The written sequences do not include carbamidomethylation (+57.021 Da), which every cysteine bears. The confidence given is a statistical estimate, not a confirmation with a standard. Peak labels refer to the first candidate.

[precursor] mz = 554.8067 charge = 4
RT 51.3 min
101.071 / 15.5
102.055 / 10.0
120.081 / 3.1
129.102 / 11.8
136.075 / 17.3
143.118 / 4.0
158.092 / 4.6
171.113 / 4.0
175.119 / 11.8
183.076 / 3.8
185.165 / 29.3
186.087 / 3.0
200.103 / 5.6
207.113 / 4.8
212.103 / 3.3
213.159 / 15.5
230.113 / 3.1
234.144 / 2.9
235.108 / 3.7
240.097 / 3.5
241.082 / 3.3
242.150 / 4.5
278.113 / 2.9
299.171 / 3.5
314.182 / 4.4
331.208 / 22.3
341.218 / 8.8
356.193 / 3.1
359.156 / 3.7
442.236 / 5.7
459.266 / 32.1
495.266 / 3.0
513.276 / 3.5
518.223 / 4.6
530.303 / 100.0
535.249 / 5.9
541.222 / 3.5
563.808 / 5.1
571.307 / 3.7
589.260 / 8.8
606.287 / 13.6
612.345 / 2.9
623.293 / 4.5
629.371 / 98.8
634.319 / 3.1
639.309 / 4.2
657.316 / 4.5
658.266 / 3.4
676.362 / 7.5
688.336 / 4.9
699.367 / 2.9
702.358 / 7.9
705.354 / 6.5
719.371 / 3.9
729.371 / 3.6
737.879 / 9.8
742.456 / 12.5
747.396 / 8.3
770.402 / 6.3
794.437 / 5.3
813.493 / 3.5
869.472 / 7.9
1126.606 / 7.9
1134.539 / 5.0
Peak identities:
175.119	y1
331.208	y3
459.266	y4
530.303	y5
629.371	y6
742.456	y7
813.493	y8
213.159	b2
341.218	b3
571.307	b5
699.367	b6
770.402	b7
869.472	b8
1126.606	b10
563.808	b10^2+
702.358	b12^2+
737.879	b13^2+
158.092	y1-NH3
314.182	y3-NH3
442.236	y4-NH3
513.276	y5-NH3
612.345	y6-NH3
729.371	b13-NH3^2+
185.165	a2
143.118	internal-AV-CO
171.113	internal-AV
186.087	internal-NA
200.103	internal-QA
212.103	internal-QT-H2O
230.113	internal-QT
242.150	internal-LQ
278.113	internal-YN
299.171	internal-QAV
356.193	internal-VAQG
359.156	internal-QTE
535.249	internal-KEYN
101.071	Q immonium
102.055	E immonium
136.075	Y immonium
Call: VLQTEQAVKEYNALVAQGVR, secure, 99%
Modifications: none | Formula: C97H162N28O31 | Calculated monoisotopic mass: 2215.1961 Da | Intensity explained: 79% | Organism: Homo sapiens

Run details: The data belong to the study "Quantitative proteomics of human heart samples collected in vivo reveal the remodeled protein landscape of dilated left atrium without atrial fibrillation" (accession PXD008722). The biological material was derived from Homo sapiens. Experimental condition: material: right atrium biopsy; clinical group: mitral valve regurgitation; fraction: 4. Digestion was done with trypsin. Acquisition details: instrument Q Exactive, fragmentation HCD.